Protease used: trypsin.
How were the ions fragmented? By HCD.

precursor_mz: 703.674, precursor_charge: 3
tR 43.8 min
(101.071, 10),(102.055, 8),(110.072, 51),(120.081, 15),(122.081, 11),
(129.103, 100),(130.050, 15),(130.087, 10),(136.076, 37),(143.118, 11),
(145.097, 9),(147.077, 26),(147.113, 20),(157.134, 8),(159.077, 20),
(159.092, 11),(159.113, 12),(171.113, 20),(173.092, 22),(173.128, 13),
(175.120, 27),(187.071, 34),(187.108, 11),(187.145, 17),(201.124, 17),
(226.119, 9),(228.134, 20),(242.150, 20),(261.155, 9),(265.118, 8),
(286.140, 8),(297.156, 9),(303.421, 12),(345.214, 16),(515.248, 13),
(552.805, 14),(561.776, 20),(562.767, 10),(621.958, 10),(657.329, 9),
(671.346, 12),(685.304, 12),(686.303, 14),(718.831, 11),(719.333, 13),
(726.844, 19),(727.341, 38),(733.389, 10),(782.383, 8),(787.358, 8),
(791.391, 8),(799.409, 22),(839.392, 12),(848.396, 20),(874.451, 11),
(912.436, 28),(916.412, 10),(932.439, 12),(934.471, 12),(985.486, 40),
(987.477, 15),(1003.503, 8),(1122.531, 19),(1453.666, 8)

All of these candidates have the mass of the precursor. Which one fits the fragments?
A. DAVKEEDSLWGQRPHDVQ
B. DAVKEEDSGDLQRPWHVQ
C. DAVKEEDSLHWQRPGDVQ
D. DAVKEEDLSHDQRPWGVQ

Selected: C, DAVKEEDSLHWQRPGDVQ. Compare the matched b and y ions: 11 for A, 8 for B, 15 for C and 13 for D.

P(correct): 99%
Interpreted peaks: 147.077 is y(1) +Q; 515.248 is y(5); 671.346 is y(6) +R; 799.409 is y(7) +Q; 985.486 is y(8) +W; 1122.531 is y(9) +H; 561.776 is y(9)++; 848.396 is y(14)++; 912.436 is y(15)++ +K; 187.071 is b(2) +DA; 286.140 is b(3) +V; 787.358 is b(7); 987.477 is b(9) +SL; 562.767 is b(10)++ +H; 932.439 is b(16)++; 130.050 is y(1)-NH3; 228.134 is y(2)-H2O; 782.383 is y(7)-NH3; 839.392 is y(14)-H2O++; 159.077 is a(2); 101.071 is immonium Q; 102.055 is immonium E; 110.072 is immonium H; 159.092 is immonium W